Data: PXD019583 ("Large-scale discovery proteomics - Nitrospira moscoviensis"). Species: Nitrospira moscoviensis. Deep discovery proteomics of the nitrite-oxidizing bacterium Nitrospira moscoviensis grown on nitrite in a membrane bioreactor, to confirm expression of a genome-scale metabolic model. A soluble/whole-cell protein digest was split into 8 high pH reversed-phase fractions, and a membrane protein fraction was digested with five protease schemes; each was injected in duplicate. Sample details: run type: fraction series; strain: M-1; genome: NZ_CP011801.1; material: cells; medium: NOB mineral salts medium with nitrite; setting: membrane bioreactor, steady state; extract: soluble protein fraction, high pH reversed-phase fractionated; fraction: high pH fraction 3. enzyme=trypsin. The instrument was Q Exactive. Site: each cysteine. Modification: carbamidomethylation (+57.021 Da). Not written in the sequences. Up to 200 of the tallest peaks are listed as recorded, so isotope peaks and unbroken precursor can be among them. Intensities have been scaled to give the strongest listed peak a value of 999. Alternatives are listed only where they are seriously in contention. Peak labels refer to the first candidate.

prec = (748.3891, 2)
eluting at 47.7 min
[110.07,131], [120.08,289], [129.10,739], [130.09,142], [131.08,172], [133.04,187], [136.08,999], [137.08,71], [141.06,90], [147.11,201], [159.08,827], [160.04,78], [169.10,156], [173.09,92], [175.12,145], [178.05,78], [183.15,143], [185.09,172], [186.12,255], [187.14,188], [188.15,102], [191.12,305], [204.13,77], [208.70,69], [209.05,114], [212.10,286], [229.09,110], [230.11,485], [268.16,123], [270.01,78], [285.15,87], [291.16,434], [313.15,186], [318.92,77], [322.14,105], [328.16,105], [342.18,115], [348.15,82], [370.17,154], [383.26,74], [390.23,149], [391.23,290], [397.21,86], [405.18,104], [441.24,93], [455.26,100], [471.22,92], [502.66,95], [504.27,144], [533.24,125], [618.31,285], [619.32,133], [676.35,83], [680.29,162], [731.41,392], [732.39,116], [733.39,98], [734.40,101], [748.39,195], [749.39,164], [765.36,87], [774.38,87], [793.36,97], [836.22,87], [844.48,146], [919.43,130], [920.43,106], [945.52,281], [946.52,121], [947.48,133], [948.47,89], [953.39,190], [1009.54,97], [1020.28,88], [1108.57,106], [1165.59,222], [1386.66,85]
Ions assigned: 129.10 [y1-H2O+] | 130.09 [y1-NH3+] | 131.08 [a2+] | 136.08 [Imm-Y] | 137.08 [Imm-Y isotope] | 141.06 [b2-H2O+] | 147.11 [y1+] | 159.08 [b2+] | 173.09 [int(AT)] | 186.12 [y2-H2O+] | 204.13 [y2+] | 212.10 [b3-H2O+] | 229.09 [int(NN)] | 230.11 [b3+] | 291.16 [y3+] | 313.15 [b4-H2O+] | 322.14 [int(TGY)] | 328.16 [int(NNV)] | 342.18 [int(INN)] | 370.17 [b5-H2O+] | 390.23 [y4+] | 441.24 [int(INNV)] | 455.26 [int(IINN)] | 504.27 [y5+] | 533.24 [b6-H2O+] | 618.31 [y6+] | 619.32 [y6+ isotope] | 731.41 [y7+] | 748.39 [p++] | 765.36 [b8+] | 844.48 [y8+] | 945.52 [y9+] | 946.52 [y9+ isotope] | 1108.57 [y10+]
Candidates:
* TGATGYTIINNVSGK	0.99
Chemical formula: C64H106N18O23
Monoisotopic mass: 1494.7678 Da
Precursor mass error: -2.8 ppm
Matched intensity: 59%
Cleavages seen: 12 of 14
Protein: Nitrogen regulatory protein P-II (glnB, A0A0K2GFB2)
Species: Nitrospira moscoviensis
Neutral mass: 1494.764 Da